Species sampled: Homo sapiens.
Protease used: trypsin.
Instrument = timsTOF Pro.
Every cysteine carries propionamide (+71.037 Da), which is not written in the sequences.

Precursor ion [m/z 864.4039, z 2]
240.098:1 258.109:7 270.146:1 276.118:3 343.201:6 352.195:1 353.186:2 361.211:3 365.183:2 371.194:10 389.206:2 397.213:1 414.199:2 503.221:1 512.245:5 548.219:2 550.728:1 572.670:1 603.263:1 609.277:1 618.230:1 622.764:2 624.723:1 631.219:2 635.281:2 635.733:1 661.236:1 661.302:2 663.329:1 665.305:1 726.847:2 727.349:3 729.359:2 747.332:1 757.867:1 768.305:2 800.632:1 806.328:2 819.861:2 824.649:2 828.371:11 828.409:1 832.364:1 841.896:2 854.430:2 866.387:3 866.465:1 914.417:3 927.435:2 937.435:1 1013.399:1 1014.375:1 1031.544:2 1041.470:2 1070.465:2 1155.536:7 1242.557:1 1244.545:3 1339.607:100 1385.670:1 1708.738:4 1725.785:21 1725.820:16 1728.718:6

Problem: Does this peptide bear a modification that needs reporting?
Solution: No, nothing to report.

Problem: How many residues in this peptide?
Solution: It has 17 residues.

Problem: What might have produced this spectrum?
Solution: SSTIPSNNVYSGGSMAR
Confidence: 0.99

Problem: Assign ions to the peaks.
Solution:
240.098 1 unassigned
258.109 7 b(3)-H2O
270.146 1 unassigned
276.118 3 b(3)
343.201 6 unassigned
352.195 1 unassigned
353.186 2 unassigned
361.211 3 a(4)
365.183 2 unassigned
371.194 10 b(4)-H2O
389.206 2 b(4)
397.213 1 unassigned
414.199 2 unassigned
503.221 1 unassigned
512.245 5 y(10)-H2O²⁺
548.219 2 unassigned
550.728 1 unassigned
572.670 1 unassigned
603.263 1 unassigned
609.277 1 unassigned
618.230 1 unassigned
622.764 2 unassigned
624.723 1 unassigned
631.219 2 unassigned
635.281 2 unassigned
635.733 1 unassigned
661.236 1 unassigned
661.302 2 y(13)-H2O²⁺
663.329 1 unassigned
665.305 1 y(7)
726.847 2 y(14)²⁺
727.349 3 unassigned
729.359 2 unassigned
747.332 1 unassigned
757.867 1 unassigned
768.305 2 unassigned
800.632 1 unassigned
806.328 2 unassigned
819.861 2 unassigned
824.649 2 unassigned
828.371 11 y(8)
828.409 1 unassigned
832.364 1 unassigned
841.896 2 unassigned
854.430 2 unassigned
866.387 3 unassigned
866.465 1 unassigned
914.417 3 unassigned
927.435 2 y(9)
937.435 1 unassigned
1013.399 1 unassigned
1014.375 1 unassigned
1031.544 2 unassigned
1041.470 2 y(10)
1070.465 2 unassigned
1155.536 7 y(11)
1242.557 1 y(12)
1244.545 3 unassigned
1339.607 100 y(13)
1385.670 1 unassigned
1708.738 4 unassigned
1725.785 21 unassigned
1725.820 16 unassigned
1728.718 6 unassigned